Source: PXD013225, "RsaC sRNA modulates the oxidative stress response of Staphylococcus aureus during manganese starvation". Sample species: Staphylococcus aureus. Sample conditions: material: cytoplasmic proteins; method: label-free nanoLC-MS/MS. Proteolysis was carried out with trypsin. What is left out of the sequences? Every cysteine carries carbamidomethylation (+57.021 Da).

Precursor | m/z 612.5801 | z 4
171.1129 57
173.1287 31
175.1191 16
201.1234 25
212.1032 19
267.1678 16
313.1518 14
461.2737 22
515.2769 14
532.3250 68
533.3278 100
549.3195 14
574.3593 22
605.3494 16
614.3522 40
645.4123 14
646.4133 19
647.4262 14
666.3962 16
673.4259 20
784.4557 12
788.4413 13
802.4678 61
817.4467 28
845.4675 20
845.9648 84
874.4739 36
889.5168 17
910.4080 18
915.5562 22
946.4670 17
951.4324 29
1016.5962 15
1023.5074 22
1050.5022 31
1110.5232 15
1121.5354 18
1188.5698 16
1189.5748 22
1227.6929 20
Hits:
* VAVTGQMHGPELPNTIEVLGKEK: very likely
Theoretical neutral mass: 2446.2890 Da
Intensity explained: 30%
Cleavages seen: 8 of 22
From protein: Glutamate--tRNA ligase (gltX, P67021)
Location: 453-475
Order not shown by the fragments: V1-A2, V3-L12, P13-N14, G20-K23
Identified fragments: 171.1129 b2 | 313.1518 internal PNT | 461.2737 y4 | 574.3593 y5 | 605.3494 y11-H2O++ | 614.3522 y11++ | 673.4259 y6 | 784.4557 y7-H2O | 802.4678 y7 | 915.5562 y8 | 1016.5962 y9 | 1227.6929 y11